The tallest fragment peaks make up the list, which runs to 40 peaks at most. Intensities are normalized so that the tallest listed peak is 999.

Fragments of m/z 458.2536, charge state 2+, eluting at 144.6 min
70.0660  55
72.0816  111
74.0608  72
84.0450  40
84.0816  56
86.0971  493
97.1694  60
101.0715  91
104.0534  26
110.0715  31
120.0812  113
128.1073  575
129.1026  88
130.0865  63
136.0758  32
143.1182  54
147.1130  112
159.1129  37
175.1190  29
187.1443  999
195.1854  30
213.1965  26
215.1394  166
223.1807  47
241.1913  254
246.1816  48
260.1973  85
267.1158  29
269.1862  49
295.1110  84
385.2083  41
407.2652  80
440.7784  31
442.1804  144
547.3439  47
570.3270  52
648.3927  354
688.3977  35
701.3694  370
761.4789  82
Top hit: TIMYFLK
Estimated probability: 0.99
Modified residues: none
Calculated mass: 914.4936 Da
Backbone bonds with an ion: 5 of 6
Precursor neutral mass: 914.493 Da
Fragment assignments: 147.11: y1, 260.20: y2, 407.27: y3, 570.33: y4, 701.37: y5, 215.14: b2, 129.10: y1-H2O, 130.09: y1-NH3, 74.06: a1, 187.14: a2, 267.12: int(MY-CO), 295.11: int(MY), 442.18: int(MYF), 84.08: immonium K-NH3, 86.10: immonium L/I, 104.05: immonium M, 120.08: immonium F, 136.08: immonium Y

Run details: Taxonomy: Drosophila melanogaster. Conditions of this sample: strain: S2R+; material: cells; genotype: control knockdown (lacZ dsRNA). The protease here was trypsin. Instrument: Q Exactive Plus, HCD.